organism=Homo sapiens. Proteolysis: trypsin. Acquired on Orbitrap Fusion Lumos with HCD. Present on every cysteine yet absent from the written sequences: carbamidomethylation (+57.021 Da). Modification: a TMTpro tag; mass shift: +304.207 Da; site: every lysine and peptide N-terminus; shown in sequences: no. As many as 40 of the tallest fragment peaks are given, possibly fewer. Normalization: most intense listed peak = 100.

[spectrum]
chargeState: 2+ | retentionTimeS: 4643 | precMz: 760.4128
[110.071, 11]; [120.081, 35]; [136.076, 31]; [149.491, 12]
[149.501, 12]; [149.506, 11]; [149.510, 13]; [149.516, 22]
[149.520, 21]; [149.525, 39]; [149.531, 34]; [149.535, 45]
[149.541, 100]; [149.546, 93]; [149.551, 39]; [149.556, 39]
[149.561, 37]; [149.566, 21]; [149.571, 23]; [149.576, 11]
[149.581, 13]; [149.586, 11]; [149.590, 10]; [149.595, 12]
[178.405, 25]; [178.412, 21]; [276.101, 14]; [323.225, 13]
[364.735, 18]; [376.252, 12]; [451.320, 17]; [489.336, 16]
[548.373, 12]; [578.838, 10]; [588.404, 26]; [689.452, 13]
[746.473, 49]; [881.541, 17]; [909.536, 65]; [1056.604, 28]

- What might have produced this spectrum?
  ALVTGYFM(ox)QVA
Certainty: near certain

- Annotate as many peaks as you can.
  120.081 immonium F, 136.076 immonium Y, 376.252 b1, 489.336 b2, 588.404 b3, 689.452 b4, 746.473 b5, 881.541 a6, 909.536 b6, 1056.604 b7

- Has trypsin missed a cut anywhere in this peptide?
  Zero missed sites.

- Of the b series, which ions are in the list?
  b1, b2, b3, b4, b5, b6 and b7.

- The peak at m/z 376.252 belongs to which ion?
  Identity of m/z 376.252: b1 - the first residue (A), charge 1+.

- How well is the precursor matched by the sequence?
  The calculated m/z equals 760.4111; accordingly, the error equals +2.2 ppm.